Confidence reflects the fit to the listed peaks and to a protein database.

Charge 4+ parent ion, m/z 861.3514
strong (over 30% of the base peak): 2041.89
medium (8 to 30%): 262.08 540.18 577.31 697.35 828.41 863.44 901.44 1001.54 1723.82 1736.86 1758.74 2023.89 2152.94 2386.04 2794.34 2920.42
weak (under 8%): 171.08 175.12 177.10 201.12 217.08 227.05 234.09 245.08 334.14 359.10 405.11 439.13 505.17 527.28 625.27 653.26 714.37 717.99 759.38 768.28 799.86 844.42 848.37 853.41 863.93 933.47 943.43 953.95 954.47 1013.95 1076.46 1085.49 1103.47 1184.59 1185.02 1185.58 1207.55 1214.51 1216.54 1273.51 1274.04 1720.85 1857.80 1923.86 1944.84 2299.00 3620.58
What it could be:
  TC[+57.0215]YDIDEC[+57.0215]SEQPSVC[+57.0215]GSHTIC[+57.0215]N[+0.9840]NHPGTFR	90%
  TC[+57.0215]YDIDEC[+57.0215]SEQPSVC[+57.0215]GSHTIC[+57.0215]NN[+0.9840]HPGTFR	5%
Modifications: carbamidomethylation on C2, carbamidomethylation on C8, carbamidomethylation on C15, carbamidomethylation on C21 and deamidation on N22 | Bond coverage: 20 of 28 | Source protein: Nidogen-1 (NID1, P14543) | Protein positions: 707-735 | Measured neutral mass: 3441.376 Da | Residues the ladder does not order: T1-C2, Y3-D4, G16-T19, P25-F28
Fragment annotation (top candidate): 175.12 = y1 | 577.31 = y5 | 714.37 = y6 | 828.41 = y7 | 943.43 = y8 | 1103.47 = y9 | 1216.54 = y10 | 799.86 = y14 2+ | 1758.74 = y15 | 1857.80 = y16 | 1944.84 = y17 | 2041.89 = y18 | 1085.49 = y19 2+ | 2299.00 = y20 | 2386.04 = y21 | 1273.51 = y22 2+ | 262.08 = b2 | 540.18 = b4 | 653.26 = b5 | 768.28 = b6 | 697.35 = y6-NH3 | 2023.89 = y18-H2O | 2152.94 = y19-NH3 | 1076.46 = y19-H2O 2+ | 1185.02 = y21-NH3 2+ | 234.09 = a2 | 625.27 = a5 | 217.08 = internal SE | 245.08 = internal DE | 405.11 = internal DEC[+57.0215] | 439.13 = internal C[+57.0215]YD | 505.17 = internal C[+57.0215]SEQ

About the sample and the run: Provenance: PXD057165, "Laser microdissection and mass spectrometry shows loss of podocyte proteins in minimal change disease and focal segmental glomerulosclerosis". The sample originates from Homo sapiens. The sample: material: kidney glomeruli (laser-microdissected, FFPE biopsy); clinical group: membranous nephropathy. Enzyme: trypsin. What were the spectra measured on? Q Exactive.